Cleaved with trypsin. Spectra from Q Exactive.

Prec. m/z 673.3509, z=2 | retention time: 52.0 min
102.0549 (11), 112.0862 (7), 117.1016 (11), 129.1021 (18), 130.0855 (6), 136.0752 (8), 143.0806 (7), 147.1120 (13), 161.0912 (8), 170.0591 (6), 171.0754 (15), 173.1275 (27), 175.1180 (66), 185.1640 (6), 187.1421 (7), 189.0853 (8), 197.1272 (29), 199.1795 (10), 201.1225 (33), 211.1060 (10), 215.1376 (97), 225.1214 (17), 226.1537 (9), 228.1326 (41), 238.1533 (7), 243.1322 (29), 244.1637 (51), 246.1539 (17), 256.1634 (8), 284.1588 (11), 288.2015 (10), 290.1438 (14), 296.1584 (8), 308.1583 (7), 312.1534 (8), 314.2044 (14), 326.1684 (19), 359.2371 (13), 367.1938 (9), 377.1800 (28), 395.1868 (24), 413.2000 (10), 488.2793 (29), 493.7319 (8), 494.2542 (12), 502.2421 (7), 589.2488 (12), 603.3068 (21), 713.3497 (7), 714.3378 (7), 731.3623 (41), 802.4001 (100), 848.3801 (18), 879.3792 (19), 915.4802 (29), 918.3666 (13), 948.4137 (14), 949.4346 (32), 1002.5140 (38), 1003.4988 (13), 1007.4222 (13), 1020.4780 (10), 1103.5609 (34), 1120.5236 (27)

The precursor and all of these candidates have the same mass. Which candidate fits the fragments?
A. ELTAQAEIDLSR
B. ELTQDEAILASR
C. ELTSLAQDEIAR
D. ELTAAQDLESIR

ELTSLAQDEIAR (C).

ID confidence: secure, 99%
Ions assigned:
y1: 175.12
y2: 246.15
y3: 359.24
y4: 488.28
y5: 603.31
y6: 731.36
y7: 802.40
y8: 915.48
y9: 1002.51
y10: 1103.56
b2: 243.13
y6-H2O: 713.35
y6-NH3: 714.34
b2-H2O: 225.12
b3-H2O: 326.17
b4-H2O: 413.20
a1: 102.05
a2: 215.14
internal TS-CO: 161.09
internal TS-H2O: 171.08
internal SL-CO: 173.13
internal TS: 189.09
internal SL: 201.12
imm R-NH3: 112.09